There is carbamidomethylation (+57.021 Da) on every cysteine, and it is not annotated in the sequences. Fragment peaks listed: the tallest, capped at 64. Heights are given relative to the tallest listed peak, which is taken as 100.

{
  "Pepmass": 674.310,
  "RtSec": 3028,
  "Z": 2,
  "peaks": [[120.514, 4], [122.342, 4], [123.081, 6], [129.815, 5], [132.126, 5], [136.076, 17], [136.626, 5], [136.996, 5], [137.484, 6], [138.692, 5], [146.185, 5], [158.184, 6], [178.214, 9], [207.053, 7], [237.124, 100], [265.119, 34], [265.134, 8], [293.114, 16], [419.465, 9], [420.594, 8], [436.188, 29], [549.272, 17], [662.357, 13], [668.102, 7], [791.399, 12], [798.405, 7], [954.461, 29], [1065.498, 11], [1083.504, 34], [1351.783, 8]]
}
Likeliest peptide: TYEYEIICEK
Chance of being right: 99%
Calculated mass: 1346.6064 Da; Explained intensity: 73%; Bonds covered: 6 of 9; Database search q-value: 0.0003; Species: Plasmodium berghei; Neutral mass: 1346.605 Da
Ions assigned: a2 (237.12), y8 (1083.50), b2 (265.12), y3 (436.19), y7 (954.46), y4 (549.27), imm Y (136.08), int. YE (293.11), y5 (662.36), y6 (791.40), y8-H2O (1065.50)

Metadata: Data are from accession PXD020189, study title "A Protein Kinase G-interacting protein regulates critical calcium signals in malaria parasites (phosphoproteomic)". The sample originates from Plasmodium berghei ANKA. The study examines how the cGMP-dependent protein kinase PKG controls calcium signals in malaria parasites through its partner protein ICM1. Phosphoproteomic analysis in Plasmodium berghei gametocytes maps a densely phosphorylated ICM1 region whose phosphorylation depends on PKG activity. Sample conditions: strain: ANKA. Protease: trypsin. Acquired on Orbitrap Fusion Lumos.